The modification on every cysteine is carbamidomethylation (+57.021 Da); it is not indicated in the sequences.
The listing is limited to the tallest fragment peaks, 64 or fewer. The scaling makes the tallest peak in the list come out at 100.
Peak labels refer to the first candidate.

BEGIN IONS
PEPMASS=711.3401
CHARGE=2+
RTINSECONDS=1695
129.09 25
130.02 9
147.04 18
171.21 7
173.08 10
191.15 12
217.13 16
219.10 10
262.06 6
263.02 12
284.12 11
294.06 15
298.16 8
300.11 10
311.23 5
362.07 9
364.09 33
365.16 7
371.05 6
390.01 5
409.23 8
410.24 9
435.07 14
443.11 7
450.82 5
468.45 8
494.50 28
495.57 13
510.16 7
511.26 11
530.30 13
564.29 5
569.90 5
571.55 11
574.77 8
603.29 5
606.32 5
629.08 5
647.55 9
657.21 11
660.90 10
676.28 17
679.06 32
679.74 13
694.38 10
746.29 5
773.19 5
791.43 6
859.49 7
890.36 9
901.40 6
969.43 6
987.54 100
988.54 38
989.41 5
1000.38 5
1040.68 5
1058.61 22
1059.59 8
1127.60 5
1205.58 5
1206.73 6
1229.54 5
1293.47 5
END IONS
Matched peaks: 147.04 y1, 294.06 y2, 676.28 y5, 791.43 y6, 890.36 y7, 987.54 y8, 494.50 y8^2, 1058.61 y9, 1205.58 y10, 660.90 y11^2, 217.13 b2, 364.09 b3, 435.07 b4, 746.29 b7, 129.09 y1-H2O, 969.43 y8-H2O, 1040.68 y9-H2O, 365.16 b3 M+1, 988.54 y8 M+1, 1059.59 y9 M+1
Suggested sequence: TDM(ox)APVDRPEFK
Est. probability: 0.99
Alternative assignments: none close
Monoisotopic mass: 1420.6657 Da
Backbone bonds with an ion: 9 of 11
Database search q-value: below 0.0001
Protein: Sorbitol utilization protein SOU2 (MSMEG_3604, A0QYB9)
Location: 197-208
Species: Mycolicibacterium smegmatis
Observed mass: 1420.666 Da

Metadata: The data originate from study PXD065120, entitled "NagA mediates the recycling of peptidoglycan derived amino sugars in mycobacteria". Organism(s): Mycolicibacterium smegmatis. The sample: material: whole cells; medium: Middlebrook 7H9; time: mid-exponential phase (OD600 0.8); genotype: nagA deletion mutant. The sample was digested using trypsin. Tandem mass spectra were obtained on Orbitrap Fusion. Expect fragment mass errors of up to 0.5 m/z.